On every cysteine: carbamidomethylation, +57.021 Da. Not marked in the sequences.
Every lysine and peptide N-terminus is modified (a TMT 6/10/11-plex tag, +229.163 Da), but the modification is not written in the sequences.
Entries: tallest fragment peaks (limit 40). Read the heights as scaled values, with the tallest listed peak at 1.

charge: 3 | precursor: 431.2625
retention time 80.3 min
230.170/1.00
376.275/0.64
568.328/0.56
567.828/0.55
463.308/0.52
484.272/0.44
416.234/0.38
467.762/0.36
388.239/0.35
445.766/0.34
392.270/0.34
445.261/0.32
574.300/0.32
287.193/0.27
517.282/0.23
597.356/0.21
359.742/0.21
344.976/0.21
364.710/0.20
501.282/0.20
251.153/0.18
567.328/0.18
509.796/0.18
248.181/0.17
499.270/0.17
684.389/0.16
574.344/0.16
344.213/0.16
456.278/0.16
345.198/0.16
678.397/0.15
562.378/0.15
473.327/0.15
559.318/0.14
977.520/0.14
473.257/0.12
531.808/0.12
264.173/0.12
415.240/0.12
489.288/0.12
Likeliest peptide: DRLSQSK
Match probability: 99%
Modified residues: only the fixed ones | Molecular formula: C49[13C]8H100N14[15N]2O17 | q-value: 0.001 | Precursor neutral mass: 1290.766 Da
Fragment assignments:
376.275	y1
463.308	y2
678.397	y4
345.198	b1
251.153	b2++
415.240	b5++
574.344	y3-NH3
484.272	b2-NH3
597.356	b3-NH3
684.389	b4-NH3
230.170	intact tag

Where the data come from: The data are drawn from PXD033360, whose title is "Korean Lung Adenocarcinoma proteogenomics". In terms of species, the sample is from Homo sapiens. Sample conditions: material: lung tissue; clinical group: never-smoker lung adenocarcinoma without EGFR or ALK alteration; extract: tryptic peptides, high-pH reversed-phase fraction, global proteome; fraction: 18. Protease used: trypsin. Mass spectrometer Q Exactive, fragmentation HCD.